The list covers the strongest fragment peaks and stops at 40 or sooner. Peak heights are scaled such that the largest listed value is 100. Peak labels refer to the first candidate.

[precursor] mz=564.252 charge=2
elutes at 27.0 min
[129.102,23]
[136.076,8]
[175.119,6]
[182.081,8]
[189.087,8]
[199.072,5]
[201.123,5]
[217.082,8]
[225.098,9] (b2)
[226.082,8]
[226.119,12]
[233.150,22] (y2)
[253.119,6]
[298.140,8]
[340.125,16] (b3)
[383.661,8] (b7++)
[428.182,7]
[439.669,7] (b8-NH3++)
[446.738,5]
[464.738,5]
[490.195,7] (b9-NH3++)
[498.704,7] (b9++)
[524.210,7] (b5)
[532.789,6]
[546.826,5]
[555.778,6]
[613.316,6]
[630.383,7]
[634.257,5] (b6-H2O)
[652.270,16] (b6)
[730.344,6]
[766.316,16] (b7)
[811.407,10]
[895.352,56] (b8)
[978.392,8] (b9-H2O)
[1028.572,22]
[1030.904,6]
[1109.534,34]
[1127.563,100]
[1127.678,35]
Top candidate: SHDPSQNETL (99%)
Modified residues: none
Molecular formula: C45H70N14O20
Calculated mass: 1126.4891 Da
Matched intensity: 34%
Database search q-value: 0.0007
Protein's organism: Homo sapiens
Measured neutral mass: 1126.489 Da

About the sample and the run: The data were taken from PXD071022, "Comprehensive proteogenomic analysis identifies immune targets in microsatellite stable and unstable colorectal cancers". Sample species: Homo sapiens. Conditions of this sample: material: primary tumor tissue (colon); clinical group: colorectal adenocarcinoma; extract: HLA class I peptides (W6/32 immunoprecipitation). No protease was used to prepare these peptides. The instrument in this experiment was Orbitrap Ascend.